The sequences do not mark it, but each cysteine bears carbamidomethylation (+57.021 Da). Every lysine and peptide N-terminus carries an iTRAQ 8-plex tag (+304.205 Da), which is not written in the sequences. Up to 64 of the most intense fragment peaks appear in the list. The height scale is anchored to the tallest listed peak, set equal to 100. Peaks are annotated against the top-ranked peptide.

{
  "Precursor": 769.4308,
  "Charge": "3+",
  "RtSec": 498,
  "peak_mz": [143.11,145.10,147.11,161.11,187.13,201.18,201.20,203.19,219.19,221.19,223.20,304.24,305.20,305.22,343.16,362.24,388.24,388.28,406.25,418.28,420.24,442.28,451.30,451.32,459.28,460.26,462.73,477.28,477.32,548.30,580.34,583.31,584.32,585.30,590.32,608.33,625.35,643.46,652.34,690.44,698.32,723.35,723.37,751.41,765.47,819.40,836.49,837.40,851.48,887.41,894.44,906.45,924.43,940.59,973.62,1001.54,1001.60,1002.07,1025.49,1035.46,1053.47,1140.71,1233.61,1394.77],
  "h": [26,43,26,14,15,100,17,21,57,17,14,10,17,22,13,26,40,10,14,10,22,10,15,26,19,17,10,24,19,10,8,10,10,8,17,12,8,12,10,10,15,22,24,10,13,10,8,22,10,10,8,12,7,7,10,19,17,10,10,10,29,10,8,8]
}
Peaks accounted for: 451.32 (y1), 459.28 (b2-H2O), 580.34 (a3), 590.32 (b3-H2O), 608.33 (b3), 723.37 (b4), 819.40 (b5-H2O), 837.40 (b5), 924.43 (b6), 1035.46 (b7-H2O), 1053.47 (b7), 1140.71 (y5)
Top candidate: TAMDNSEIAGEKK [99%]
Elemental formula: C77[13C]21H168N25[15N]3O32S | Matched intensity: 18% | Bond coverage: 7 of 12 | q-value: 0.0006 | Species: Rattus norvegicus | Residues whose order the peaks leave open: T1-M3, A9-K12

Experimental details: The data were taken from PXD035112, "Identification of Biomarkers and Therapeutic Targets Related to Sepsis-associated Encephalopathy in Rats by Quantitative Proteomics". The sample under study is from Rattus norvegicus. Recorded for this sample: strain: Sprague-Dawley; material: whole brain tissue; time: 24 h after surgery; mixed groups: cecal ligation and puncture sepsis and sham surgery. Proteins were proteolysed with trypsin. The instrument in this experiment was TripleTOF 5600.